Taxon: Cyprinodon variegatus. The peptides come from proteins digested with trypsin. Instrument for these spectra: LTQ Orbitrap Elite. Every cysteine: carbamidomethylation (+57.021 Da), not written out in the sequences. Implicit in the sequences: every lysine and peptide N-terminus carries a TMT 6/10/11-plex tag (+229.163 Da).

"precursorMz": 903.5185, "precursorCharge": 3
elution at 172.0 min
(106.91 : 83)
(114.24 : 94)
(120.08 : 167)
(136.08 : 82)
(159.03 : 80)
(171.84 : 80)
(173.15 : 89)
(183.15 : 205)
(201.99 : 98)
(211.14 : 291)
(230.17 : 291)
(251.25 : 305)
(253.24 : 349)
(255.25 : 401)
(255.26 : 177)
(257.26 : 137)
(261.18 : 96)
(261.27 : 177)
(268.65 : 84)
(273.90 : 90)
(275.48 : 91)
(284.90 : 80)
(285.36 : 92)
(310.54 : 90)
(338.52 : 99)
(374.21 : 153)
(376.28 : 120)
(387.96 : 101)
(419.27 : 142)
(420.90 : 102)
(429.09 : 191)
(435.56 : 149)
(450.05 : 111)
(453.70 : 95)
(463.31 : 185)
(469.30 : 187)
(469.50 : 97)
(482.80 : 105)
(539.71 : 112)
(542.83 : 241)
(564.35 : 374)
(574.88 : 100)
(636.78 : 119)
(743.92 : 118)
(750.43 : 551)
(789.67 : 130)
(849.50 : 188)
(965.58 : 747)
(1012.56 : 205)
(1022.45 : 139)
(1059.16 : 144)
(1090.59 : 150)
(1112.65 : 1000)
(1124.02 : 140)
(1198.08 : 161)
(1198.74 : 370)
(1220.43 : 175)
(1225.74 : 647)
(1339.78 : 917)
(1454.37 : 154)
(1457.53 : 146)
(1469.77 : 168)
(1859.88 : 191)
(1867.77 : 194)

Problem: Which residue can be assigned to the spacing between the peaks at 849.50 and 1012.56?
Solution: Measured gap 163.06 versus residue mass 163.06: a match to tyrosine (Y).

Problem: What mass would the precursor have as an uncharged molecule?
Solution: From (m/z − 1.00728) × 3 we get 2707.534 Da.

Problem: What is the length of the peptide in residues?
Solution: Length: 16 residues.

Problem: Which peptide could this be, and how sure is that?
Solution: KYSQFINFPIYVWTSK (99%)

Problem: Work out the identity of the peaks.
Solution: Imm-F at 120.08, Imm-Y at 136.08, int PI-CO at 183.15, int PI at 211.14, whole tag at 230.17, int PIY at 374.21, y1 at 376.28, b3^2+ at 419.27, y2 at 463.31, y3 at 564.35, y4 at 750.43, y5 at 849.50, b4 at 965.58, y6 at 1012.56, b5 at 1112.65, b6 at 1225.74, b7 at 1339.78